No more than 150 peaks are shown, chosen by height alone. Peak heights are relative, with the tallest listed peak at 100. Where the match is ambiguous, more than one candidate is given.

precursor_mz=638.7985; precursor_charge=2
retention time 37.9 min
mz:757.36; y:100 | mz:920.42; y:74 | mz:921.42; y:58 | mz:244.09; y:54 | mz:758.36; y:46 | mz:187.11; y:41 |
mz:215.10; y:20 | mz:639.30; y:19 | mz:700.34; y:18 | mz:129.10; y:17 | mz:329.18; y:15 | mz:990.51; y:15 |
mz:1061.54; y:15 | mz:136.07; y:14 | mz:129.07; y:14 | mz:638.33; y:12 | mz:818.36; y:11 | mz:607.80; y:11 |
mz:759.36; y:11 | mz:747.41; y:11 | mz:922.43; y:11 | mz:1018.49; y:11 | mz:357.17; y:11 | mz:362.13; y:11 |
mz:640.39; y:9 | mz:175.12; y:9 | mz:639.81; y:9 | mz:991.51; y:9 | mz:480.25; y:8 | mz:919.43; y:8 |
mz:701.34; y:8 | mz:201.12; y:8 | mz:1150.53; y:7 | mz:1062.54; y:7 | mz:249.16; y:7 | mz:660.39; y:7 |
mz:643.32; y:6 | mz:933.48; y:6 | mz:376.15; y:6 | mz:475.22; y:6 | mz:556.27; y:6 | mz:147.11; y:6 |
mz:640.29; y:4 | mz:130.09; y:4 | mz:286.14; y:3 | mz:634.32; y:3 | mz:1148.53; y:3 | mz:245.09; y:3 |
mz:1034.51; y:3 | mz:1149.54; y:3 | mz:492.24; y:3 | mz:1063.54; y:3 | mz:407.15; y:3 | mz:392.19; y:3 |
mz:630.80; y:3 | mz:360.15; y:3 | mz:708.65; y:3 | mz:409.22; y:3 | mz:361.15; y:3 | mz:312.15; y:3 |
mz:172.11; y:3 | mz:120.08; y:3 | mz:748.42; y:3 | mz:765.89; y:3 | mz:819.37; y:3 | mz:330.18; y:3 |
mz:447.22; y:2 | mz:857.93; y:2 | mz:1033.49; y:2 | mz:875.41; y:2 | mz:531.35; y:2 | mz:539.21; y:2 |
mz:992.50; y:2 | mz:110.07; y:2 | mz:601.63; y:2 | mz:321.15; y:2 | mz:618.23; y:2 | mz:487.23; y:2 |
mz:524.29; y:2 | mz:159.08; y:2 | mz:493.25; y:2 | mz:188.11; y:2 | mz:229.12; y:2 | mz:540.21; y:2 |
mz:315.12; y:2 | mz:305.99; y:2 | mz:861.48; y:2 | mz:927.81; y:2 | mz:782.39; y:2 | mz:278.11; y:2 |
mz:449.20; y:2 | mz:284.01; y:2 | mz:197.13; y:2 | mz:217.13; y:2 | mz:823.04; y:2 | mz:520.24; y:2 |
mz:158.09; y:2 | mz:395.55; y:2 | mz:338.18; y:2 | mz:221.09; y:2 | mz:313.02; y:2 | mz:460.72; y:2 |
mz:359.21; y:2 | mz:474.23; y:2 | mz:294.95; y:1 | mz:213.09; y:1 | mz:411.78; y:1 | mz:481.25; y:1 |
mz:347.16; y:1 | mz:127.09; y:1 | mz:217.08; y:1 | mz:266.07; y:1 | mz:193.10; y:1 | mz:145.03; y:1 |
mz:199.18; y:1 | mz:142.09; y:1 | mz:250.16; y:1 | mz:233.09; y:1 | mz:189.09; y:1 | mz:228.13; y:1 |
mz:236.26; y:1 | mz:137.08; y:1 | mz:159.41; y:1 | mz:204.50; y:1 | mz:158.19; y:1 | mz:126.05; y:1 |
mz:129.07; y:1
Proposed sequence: GADLYGGYAAYR
Conf.: 0.50
Could also be: GADIYGGYAAYR (prob. 0.50)
Ions assigned (top candidate): {"129.07": "b2", "136.07": "Y immonium", "137.08": "Y immonium isotope", "158.09": "y1-NH3", "175.12": "y1", "193.10": "internal YG-CO", "201.12": "internal DL-CO", "221.09": "internal YG", "229.12": "internal DL", "244.09": "b3", "245.09": "b3 isotope", "278.11": "internal YGG", "321.15": "y2-NH3", "329.18": "a4", "330.18": "a4 isotope", "338.18": "y2", "357.17": "b4", "392.19": "y3-NH3", "409.22": "y3", "449.20": "internal DLYG", "460.72": "y8 2+", "480.25": "y4", "492.24": "a5", "493.25": "a5 isotope", "520.24": "b5", "643.32": "y5", "700.34": "y6", "701.34": "y6 isotope", "757.36": "y7", "758.36": "y7 isotope", "759.36": "y7 2nd isotope", "920.42": "y8", "921.42": "y8 isotope", "922.43": "y8 2nd isotope", "1148.53": "y10", "1149.54": "y10 isotope"}

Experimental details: Species: Homo sapiens. The fragments were produced by HCD.